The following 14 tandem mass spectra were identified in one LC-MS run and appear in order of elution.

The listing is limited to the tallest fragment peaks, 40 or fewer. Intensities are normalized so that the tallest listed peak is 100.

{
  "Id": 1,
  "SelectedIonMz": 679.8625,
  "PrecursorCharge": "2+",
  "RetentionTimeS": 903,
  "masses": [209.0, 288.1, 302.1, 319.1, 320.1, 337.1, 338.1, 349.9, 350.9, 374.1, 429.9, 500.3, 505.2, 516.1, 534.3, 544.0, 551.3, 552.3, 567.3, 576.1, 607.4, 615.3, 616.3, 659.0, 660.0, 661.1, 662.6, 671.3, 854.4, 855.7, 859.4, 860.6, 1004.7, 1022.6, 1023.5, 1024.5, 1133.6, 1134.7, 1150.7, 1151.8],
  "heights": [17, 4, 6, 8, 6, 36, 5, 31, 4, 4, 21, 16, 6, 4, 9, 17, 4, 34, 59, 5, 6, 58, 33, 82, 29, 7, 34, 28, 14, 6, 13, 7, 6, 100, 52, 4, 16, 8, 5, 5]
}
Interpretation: AHQPAPQEPQKK
Match confidence: 0.90
Not ruled out: none close
Share of listed intensity explained: 38%
Residues whose order the peaks leave open: A1-H2, P4-A5, P6-E8, P9-K12
Marked peaks: 209.0: b2; 319.1: b3-H2O; 337.1: b3; 500.3: y4; 505.2: b5; 576.1: y10 2+; 854.4: y7; 859.4: b8; 860.6: b8 isotope; 1022.6: y9; 1023.5: y9 isotope; 1133.6: y10-NH3; 1134.7: y10-NH3 isotope; 1150.7: y10

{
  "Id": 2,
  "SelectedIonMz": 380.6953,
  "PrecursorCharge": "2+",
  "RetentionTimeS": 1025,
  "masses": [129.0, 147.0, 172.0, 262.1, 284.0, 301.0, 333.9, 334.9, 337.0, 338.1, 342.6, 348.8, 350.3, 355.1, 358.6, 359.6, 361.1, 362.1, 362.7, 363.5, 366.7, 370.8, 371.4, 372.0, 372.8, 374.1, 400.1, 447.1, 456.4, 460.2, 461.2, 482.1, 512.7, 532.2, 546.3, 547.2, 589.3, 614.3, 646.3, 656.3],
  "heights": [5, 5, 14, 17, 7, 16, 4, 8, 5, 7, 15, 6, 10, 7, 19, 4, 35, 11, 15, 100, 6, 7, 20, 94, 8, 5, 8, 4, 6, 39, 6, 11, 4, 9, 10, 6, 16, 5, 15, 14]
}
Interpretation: NGEVVDK
Match confidence: 0.99
Not ruled out: none close
Share of listed intensity explained: 50%
Residues whose order the peaks leave open: none
Marked peaks: 129.0: y1-H2O; 147.0: y1; 172.0: b2; 262.1: y2; 284.0: b3-NH3; 301.0: b3; 361.1: y3; 362.1: y3 isotope; 372.0: prec-H2O 2+; 400.1: b4; 460.2: y4; 461.2: y4 isotope; 482.1: b5-NH3; 589.3: y5; 614.3: b6; 646.3: y6

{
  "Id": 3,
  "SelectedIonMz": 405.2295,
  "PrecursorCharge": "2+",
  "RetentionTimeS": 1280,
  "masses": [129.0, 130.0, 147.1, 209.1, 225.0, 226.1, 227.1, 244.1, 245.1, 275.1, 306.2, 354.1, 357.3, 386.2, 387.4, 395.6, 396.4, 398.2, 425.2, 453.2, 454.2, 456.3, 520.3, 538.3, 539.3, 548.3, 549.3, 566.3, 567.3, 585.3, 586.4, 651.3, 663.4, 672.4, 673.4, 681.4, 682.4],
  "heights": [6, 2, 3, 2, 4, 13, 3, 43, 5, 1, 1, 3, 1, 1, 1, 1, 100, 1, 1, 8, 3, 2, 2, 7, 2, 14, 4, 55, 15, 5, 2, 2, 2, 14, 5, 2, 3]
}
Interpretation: HSEVIPK
Match confidence: 0.99
Not ruled out: none close
Share of listed intensity explained: 83%
Residues whose order the peaks leave open: none
Marked peaks: 147.1: y1; 225.0: b2; 226.1: y2-H2O; 244.1: y2; 354.1: b3; 396.4: prec-H2O 2+; 453.2: b4; 454.2: b4 isotope; 456.3: y4; 538.3: a5; 548.3: b5-H2O; 566.3: b5; 585.3: y5; 586.4: y5 isotope; 663.4: b6; 672.4: y6; 673.4: y6 isotope

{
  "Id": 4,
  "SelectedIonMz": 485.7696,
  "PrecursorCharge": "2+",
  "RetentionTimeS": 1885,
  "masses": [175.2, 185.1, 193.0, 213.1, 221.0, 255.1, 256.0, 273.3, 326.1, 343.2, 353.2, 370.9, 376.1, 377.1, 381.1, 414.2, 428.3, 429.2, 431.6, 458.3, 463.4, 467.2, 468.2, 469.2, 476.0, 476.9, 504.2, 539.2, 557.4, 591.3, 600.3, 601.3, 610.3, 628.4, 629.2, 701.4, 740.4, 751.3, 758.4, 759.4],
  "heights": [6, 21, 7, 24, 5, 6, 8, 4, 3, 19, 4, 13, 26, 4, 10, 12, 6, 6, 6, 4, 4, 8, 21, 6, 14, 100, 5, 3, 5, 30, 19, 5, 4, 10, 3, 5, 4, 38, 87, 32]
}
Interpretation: LVGTDAAPAR
Match confidence: 0.99
Not ruled out: none close
Share of listed intensity explained: 66%
Residues whose order the peaks leave open: D5-A6, P8-A9
Marked peaks: 175.2: y1; 185.1: a2; 213.1: b2; 326.1: y3-NH3; 343.2: y3; 353.2: b4-H2O; 414.2: y4; 429.2: y9 2+; 458.3: a5; 468.2: b5-H2O or y5-NH3; 476.9: prec-H2O 2+; 539.2: b6-H2O; 600.3: y6; 601.3: y6 isotope; 610.3: b7-H2O; 628.4: b7; 629.2: b7 isotope; 701.4: y7; 740.4: y8-H2O; 758.4: y8; 759.4: y8 isotope

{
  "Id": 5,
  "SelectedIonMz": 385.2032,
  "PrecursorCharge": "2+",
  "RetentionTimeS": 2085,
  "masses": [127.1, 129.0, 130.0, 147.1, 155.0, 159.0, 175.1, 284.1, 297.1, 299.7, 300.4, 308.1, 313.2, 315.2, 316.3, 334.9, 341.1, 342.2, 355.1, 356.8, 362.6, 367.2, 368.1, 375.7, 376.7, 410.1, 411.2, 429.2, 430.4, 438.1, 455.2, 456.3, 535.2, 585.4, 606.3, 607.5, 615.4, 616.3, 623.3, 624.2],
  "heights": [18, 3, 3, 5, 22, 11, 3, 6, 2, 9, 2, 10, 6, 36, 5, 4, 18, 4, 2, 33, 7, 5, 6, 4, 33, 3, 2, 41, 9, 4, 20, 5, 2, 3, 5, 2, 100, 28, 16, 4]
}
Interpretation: GPWNPAK
Match confidence: 0.99
Not ruled out: none close
Share of listed intensity explained: 80%
Residues whose order the peaks leave open: P5-A6
Marked peaks: 127.1: a2; 129.0: y1-H2O; 130.0: y1-NH3; 147.1: y1; 155.0: b2; 159.0: Imm-W; 297.1: y3-H2O; 308.1: y5 2+; 313.2: a3; 315.2: y3; 341.1: b3; 356.8: y6 2+; 429.2: y4; 430.4: y4 isotope; 438.1: b4-NH3; 455.2: b4; 456.3: b4 isotope; 535.2: b5-NH3; 606.3: b6-NH3; 607.5: b6-NH3 isotope; 615.4: y5; 616.3: y5 isotope; 623.3: b6; 624.2: b6 isotope

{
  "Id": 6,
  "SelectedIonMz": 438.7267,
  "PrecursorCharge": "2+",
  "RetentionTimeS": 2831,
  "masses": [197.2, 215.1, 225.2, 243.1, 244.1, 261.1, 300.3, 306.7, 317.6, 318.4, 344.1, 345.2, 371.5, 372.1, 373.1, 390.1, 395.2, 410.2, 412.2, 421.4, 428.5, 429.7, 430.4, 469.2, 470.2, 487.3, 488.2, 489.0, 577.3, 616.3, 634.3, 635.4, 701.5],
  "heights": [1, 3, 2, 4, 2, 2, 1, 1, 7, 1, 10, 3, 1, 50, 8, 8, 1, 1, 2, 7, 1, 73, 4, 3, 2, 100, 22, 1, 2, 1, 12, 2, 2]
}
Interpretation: ELFPENK
Match confidence: 0.95
Not ruled out: none close
Share of listed intensity explained: 79%
Residues whose order the peaks leave open: E1-L2, P4-E5, N6-K7
Marked peaks: 215.1: a2; 261.1: y2; 317.6: y5 2+; 372.1: b3-H2O; 429.7: prec-H2O 2+; 487.3: y4; 488.2: y4 isotope; 634.3: y5; 635.4: y5 isotope

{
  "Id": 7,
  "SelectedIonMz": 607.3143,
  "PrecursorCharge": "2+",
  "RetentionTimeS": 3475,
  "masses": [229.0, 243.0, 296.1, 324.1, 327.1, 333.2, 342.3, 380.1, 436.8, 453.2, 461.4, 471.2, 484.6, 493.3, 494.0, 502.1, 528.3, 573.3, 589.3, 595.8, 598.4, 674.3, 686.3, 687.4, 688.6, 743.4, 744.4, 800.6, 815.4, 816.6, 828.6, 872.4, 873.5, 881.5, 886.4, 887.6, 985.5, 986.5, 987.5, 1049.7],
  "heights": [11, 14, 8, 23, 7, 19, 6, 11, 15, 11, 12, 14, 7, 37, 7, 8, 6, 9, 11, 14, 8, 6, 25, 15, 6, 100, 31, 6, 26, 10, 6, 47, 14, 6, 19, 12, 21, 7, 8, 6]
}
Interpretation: EVIEGPQQWK
Match confidence: 0.99
Not ruled out: none close
Share of listed intensity explained: 68%
Residues whose order the peaks leave open: E1-V2, W9-K10
Marked peaks: 229.0: b2; 324.1: b3-H2O; 333.2: y2; 342.3: b3; 436.8: y7 2+; 453.2: b4-H2O; 461.4: y3; 471.2: b4; 493.3: y8 2+; 528.3: b5; 589.3: y4; 598.4: prec-H2O 2+; 686.3: y5; 743.4: y6; 744.4: y6 isotope; 872.4: y7; 873.5: y7 isotope; 881.5: b8; 985.5: y8; 986.5: y8 isotope

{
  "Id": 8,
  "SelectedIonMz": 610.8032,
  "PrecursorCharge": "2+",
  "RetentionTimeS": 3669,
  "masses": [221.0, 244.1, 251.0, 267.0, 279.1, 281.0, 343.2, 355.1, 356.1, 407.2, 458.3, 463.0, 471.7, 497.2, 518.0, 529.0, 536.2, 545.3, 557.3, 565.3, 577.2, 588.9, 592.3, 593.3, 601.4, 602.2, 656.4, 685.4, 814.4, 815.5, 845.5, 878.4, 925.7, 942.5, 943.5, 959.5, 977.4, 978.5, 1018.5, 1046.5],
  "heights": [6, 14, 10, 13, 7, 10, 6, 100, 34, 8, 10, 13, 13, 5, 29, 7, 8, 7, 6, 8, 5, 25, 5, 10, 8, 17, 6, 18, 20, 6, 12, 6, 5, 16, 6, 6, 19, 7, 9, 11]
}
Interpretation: MFQEAGVDVPK
Match confidence: 0.99
Not ruled out: none close
Share of listed intensity explained: 41%
Residues whose order the peaks leave open: A5-G6, P10-K11
Marked peaks: 244.1: y2; 251.0: a2; 279.1: b2; 343.2: y3; 407.2: b3; 458.3: y4; 463.0: y9-H2O 2+; 471.7: y9 2+; 536.2: b4; 545.3: y10 2+; 557.3: y5; 685.4: y7; 814.4: y8; 815.5: y8 isotope; 878.4: b8; 942.5: y9; 943.5: y9 isotope; 959.5: b9-H2O; 977.4: b9; 978.5: b9 isotope; 1046.5: a10

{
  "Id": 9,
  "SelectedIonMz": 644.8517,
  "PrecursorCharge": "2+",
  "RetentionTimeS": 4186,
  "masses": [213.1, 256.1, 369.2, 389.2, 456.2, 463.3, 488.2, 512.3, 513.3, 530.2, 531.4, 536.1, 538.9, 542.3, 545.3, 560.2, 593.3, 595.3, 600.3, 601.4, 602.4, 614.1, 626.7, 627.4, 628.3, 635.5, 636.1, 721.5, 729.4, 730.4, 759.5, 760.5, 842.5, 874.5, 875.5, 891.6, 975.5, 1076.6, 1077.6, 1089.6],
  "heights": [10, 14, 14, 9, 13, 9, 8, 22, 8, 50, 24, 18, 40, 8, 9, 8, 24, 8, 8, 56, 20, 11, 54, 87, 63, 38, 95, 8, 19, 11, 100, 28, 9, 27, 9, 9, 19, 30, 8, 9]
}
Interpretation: VLTTDPGM[+15.9949]GIIR
Match confidence: 0.98
Not ruled out: none close
Share of listed intensity explained: 53%
Residues whose order the peaks leave open: G7-R12
Marked peaks: 213.1: b2; 488.2: y9 2+; 512.3: b5-H2O; 530.2: b5; 538.9: y10 2+; 595.3: y11 2+; 627.4: b6; 636.1: prec-H2O 2+; 759.5: y7; 760.5: y7 isotope; 874.5: y8; 875.5: y8 isotope; 975.5: y9; 1076.6: y10; 1077.6: y10 isotope

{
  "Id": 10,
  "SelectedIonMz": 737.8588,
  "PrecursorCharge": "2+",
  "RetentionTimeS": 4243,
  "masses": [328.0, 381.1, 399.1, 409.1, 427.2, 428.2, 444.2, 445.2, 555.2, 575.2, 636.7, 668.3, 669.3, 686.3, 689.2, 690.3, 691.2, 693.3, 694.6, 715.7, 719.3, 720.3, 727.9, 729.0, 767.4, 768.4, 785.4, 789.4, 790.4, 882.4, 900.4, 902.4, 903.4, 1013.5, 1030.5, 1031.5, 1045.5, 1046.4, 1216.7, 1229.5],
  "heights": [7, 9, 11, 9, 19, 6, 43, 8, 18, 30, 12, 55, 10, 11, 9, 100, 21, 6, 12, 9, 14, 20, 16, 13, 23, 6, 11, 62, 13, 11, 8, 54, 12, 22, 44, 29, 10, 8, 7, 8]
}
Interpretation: EESVQLVDMPEAK
Match confidence: 0.99
Not ruled out: none close
Share of listed intensity explained: 77%
Residues whose order the peaks leave open: S3-V4, P10-K13
Marked peaks: 328.0: b3-H2O; 427.2: b4-H2O; 444.2: y4; 445.2: b4; 555.2: b5-H2O; 575.2: y5; 668.3: b6-H2O; 686.3: b6; 690.3: y6; 691.2: y6 isotope; 767.4: b7-H2O; 785.4: b7; 789.4: y7; 790.4: y7 isotope; 882.4: b8-H2O; 900.4: b8; 902.4: y8; 903.4: y8 isotope; 1013.5: y9-NH3 or b9-H2O; 1030.5: y9; 1031.5: b9; 1216.7: y11; 1229.5: a11

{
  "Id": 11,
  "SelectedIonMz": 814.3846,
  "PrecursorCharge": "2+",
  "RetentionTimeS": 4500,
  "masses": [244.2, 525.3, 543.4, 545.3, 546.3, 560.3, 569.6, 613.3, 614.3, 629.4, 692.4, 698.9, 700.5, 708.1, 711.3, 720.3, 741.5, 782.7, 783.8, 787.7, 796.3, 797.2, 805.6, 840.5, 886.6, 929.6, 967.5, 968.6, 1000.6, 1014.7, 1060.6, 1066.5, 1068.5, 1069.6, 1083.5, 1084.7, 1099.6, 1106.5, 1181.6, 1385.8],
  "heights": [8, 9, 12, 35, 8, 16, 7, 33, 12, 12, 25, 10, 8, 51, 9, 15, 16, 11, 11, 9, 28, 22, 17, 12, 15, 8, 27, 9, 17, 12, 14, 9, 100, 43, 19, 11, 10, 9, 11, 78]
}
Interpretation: TSSGNITC[+57.0215]DFPLTSK
Match confidence: 0.90
Not ruled out: none close
Share of listed intensity explained: 45%
Residues whose order the peaks leave open: T1-S2, S3-N5, C8-D9, P11-K15
Marked peaks: 543.4: b6-NH3; 545.3: y5; 546.3: y5 isotope; 560.3: b6; 692.4: y6; 711.3: y13-H2O 2+; 720.3: y13 2+; 805.6: prec-H2O 2+; 967.5: y8; 968.6: y8 isotope; 1066.5: b10-NH3; 1068.5: y9; 1069.6: y9 isotope; 1083.5: b10; 1181.6: y10

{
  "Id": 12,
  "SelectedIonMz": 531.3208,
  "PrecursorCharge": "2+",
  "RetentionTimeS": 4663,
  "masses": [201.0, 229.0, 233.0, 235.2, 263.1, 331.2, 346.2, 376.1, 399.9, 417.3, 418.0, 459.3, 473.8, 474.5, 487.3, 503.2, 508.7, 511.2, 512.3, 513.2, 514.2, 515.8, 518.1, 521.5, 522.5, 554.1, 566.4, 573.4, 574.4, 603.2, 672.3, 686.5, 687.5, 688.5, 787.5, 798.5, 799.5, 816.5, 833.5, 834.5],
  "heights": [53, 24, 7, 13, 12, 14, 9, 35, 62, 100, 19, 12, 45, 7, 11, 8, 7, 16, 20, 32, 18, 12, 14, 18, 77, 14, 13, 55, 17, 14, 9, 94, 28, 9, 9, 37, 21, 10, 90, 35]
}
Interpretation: DLFINLAKK
Match confidence: 0.99
Not ruled out: none close
Share of listed intensity explained: 63%
Residues whose order the peaks leave open: none
Marked peaks: 201.0: a2; 229.0: b2; 346.2: y3; 376.1: b3; 417.3: y7 2+; 459.3: y4; 473.8: y8 2+; 522.5: prec-H2O 2+; 573.4: y5; 574.4: y5 isotope; 603.2: b5; 686.5: y6; 687.5: y6 isotope; 787.5: b7; 833.5: y7; 834.5: y7 isotope

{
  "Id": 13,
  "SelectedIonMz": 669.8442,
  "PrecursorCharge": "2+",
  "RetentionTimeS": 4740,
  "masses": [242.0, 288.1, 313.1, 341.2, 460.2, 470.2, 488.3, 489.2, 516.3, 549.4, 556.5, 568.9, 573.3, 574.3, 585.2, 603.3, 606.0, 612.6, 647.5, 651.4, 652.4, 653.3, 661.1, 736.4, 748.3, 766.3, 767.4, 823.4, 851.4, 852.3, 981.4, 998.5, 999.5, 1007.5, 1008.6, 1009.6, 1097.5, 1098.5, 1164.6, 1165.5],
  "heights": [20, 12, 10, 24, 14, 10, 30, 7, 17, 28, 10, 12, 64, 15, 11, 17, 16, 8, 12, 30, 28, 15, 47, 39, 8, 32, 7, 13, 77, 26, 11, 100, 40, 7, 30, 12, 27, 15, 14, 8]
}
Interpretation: GAIVFDYGNNIR
Match confidence: 0.99
Not ruled out: none close
Share of listed intensity explained: 82%
Residues whose order the peaks leave open: G1-A2
Marked peaks: 242.0: b3; 288.1: y2; 313.1: a4; 341.2: b4; 460.2: a5; 470.2: b5-H2O; 488.3: b5; 489.2: b5 isotope; 516.3: y4; 549.4: y9 2+; 573.3: y5; 574.3: y5 isotope; 585.2: b6-H2O; 603.3: b6; 606.0: y10 2+; 661.1: prec-H2O 2+; 736.4: y6; 748.3: b7-H2O; 766.3: b7; 767.4: b7 isotope; 823.4: b8; 851.4: y7; 852.3: y7 isotope; 981.4: y8-NH3; 998.5: y8; 999.5: y8 isotope; 1097.5: y9; 1098.5: y9 isotope; 1164.6: b11; 1165.5: b11 isotope

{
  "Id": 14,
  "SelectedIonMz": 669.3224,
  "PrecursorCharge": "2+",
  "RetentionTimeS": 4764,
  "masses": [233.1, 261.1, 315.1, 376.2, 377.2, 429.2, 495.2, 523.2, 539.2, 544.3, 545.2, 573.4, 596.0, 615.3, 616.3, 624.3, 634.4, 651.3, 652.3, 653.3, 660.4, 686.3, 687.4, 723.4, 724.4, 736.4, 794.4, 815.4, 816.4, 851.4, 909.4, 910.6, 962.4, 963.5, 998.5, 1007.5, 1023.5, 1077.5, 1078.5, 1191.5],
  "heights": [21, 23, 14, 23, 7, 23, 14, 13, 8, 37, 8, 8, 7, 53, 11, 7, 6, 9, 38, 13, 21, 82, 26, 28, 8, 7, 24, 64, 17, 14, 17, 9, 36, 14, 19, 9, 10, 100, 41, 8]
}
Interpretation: FLDFEAADNPAK
Match confidence: 0.99
Not ruled out: none close
Share of listed intensity explained: 93%
Residues whose order the peaks leave open: P10-A11
Marked peaks: 233.1: a2; 261.1: b2; 315.1: y3; 376.2: b3; 377.2: b3 isotope; 429.2: y4; 495.2: a4; 523.2: b4; 539.2: y10 2+; 544.3: y5; 545.2: y5 isotope; 596.0: y11 2+; 615.3: y6; 616.3: y6 isotope; 624.3: a5; 634.4: b5-H2O; 652.3: b5; 653.3: b5 isotope; 660.4: prec-H2O 2+; 686.3: y7; 687.4: y7 isotope; 723.4: b6; 724.4: b6 isotope; 794.4: b7; 815.4: y8; 816.4: y8 isotope; 909.4: b8; 910.6: b8 isotope; 962.4: y9; 963.5: y9 isotope; 1023.5: b9; 1077.5: y10; 1078.5: y10 isotope; 1191.5: b11

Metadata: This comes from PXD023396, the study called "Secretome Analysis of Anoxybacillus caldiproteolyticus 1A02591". This sample is of Thermaerobacillus caldiproteolyticus origin. Secreted proteases of a thermophilic deep-sea hydrothermal vent bacterium were surveyed to understand its role in organic nitrogen degradation. The strain was grown in casein medium and the culture supernatant proteome was analysed in a single run. The sample: strain: 1A02591; material: culture supernatant (secretome); medium: casein medium (0.3% casein, 0.2% yeast extract, artificial seawater, pH 7.5); time: 12 h growth at 55°C; extract: TCA/acetone precipitated proteins, trypsin digest; genome: JAEILW000000000. For digestion, trypsin was used. Mass spectrometer LTQ Orbitrap Elite, fragmentation CID. Fragment masses are of low resolution, good to about 0.5 m/z.